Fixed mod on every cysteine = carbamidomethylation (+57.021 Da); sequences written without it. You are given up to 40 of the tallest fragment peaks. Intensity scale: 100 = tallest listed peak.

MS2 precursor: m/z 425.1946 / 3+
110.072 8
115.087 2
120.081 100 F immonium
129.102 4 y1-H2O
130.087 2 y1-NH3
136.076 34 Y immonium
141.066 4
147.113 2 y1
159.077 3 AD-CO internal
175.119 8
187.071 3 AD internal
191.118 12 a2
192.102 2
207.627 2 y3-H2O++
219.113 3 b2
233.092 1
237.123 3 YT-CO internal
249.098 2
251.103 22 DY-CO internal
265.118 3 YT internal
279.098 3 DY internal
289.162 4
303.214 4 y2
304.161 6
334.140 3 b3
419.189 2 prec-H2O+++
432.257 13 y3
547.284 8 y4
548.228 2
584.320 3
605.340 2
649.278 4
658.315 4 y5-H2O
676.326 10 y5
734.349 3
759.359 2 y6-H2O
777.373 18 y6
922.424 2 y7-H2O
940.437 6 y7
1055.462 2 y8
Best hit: FADYTEDERK (near certain)
PTMs: none | Formula: C55H80N14O21 | Calculated monoisotopic mass: 1272.5622 Da | Intensity explained: 85% | Backbone bonds with an ion: 8 of 9 | From protein: SFRICE_025813 (LOC118264679, A0A2H1W9H6) | Protein's organism: Spodoptera frugiperda | Precursor neutral mass: 1272.562 Da | Order not shown by the fragments: F1-A2

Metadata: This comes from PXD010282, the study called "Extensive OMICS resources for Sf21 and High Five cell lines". Species in the dataset: Spodoptera frugiperda and Trichoplusia ni. Experimental condition: strain: Sf21; material: cells; extract: tryptic peptides, high pH reversed-phase prefractionated; method: MaxQuant Andromeda peak list, HCD FTMS. Digestion: trypsin. Fragment peaks have been charge-reduced to 1+ wherever their charge could be determined.